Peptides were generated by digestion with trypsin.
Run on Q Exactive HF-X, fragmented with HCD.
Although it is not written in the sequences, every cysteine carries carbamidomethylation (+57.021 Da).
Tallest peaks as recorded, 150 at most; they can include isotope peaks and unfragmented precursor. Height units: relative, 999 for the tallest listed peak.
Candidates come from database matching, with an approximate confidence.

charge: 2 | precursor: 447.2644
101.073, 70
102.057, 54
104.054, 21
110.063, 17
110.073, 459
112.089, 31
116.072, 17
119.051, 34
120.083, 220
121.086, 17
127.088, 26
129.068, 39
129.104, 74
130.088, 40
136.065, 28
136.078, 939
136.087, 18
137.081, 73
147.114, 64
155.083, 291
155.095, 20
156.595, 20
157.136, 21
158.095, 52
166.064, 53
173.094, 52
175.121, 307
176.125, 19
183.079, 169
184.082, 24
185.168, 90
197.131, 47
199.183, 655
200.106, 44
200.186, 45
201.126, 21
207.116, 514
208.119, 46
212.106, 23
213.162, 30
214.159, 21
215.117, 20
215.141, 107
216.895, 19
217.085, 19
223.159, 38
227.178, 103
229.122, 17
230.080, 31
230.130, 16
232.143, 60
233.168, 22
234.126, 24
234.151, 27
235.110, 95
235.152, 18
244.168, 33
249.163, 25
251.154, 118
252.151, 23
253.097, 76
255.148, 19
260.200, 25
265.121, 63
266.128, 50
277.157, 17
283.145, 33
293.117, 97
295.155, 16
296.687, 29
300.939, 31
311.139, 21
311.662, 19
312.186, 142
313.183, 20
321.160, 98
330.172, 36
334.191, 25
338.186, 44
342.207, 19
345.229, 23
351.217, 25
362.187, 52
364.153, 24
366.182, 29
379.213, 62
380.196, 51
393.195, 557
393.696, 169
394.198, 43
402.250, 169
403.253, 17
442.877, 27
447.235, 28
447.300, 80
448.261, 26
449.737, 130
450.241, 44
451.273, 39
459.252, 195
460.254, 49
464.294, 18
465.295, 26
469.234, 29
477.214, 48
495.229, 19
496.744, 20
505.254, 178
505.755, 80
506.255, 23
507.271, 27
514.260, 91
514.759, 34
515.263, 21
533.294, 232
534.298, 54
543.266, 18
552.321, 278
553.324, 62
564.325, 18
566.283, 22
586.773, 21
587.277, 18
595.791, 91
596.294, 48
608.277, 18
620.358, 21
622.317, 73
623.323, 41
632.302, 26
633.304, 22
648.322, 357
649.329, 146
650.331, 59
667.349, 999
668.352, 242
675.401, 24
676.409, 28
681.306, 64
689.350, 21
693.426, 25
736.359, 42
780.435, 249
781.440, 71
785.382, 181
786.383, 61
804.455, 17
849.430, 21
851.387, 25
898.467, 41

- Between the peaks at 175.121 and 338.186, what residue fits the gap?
  Gap: 163.065 | Match: tyrosine (Y) | Residue mass: 163.063

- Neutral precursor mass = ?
  892.514 Da, from (m/z − 1.00728) × 2.

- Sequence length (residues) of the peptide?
  Number of residues: 7.

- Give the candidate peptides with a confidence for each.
  IIDTIYR
Estimated probability: 0.99

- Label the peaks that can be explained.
  175.121 is y(1); 338.186 is y(2); 451.273 is y(3); 552.321 is y(4); 667.349 is y(5); 780.435 is y(6); 227.178 is b(2); 342.207 is b(3); 158.095 is y(1)-NH3; 321.160 is y(2)-NH3; 199.183 is a(2); 330.172 is internal IDT; 112.089 is imm R-NH3; 136.078 is imm Y; 137.081 is imm Y M+1; 176.125 is y(1) M+1; 200.186 is a(2) M+1; 553.324 is y(4) M+1; 668.352 is y(5) M+1; 781.440 is y(6) M+1
Likely interfering peptide: EAGALHQLNDNYFHR, 4+, precursor 446.97. Ions: 459.252 is y(3); 622.317 is y(4); 736.359 is y(5); 851.387 is y(6)